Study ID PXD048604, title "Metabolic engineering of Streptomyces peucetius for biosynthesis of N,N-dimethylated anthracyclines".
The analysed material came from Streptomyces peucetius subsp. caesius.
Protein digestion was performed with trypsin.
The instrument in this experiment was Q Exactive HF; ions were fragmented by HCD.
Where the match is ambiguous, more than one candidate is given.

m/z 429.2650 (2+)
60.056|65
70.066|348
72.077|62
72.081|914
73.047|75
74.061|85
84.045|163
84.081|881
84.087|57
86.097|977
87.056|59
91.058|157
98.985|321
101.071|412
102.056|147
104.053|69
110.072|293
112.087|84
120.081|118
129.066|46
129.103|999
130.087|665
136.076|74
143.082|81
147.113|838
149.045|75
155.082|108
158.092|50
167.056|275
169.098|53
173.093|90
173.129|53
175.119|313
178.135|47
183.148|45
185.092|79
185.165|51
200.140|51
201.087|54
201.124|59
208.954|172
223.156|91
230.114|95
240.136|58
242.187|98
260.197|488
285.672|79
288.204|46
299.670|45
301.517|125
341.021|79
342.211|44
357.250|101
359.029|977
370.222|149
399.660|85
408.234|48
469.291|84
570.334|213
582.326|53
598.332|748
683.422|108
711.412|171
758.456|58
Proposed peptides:
1. VNRVELK, good, 85%
2. VNRVEIK, speculative, 5%
The sequence fits with Ile and with Leu.
Mods: none
Formula: C37H68N12O11
Monoisotopic mass: 856.5131 Da
Explained intensity: 58%
Assigned peaks for the leading candidate: Imm-V = 72.081 | Imm-E-H2O = 84.045 | Imm-K-NH3 = 84.081 | Imm-L/I = 86.097 | Imm-N = 87.056 | Imm-E = 102.056 | Imm-R-NH3 = 112.087 | y1-H2O = 129.103 | y1-NH3 = 130.087 | y1 = 147.113 | y2-H2O = 242.187 | y2 = 260.197 | b5 2+ = 299.670 | b3 = 370.222 | b4 = 469.291 | a5 = 570.334 | b5 = 598.332 | a6 = 683.422 | b6 = 711.412 | y6 = 758.456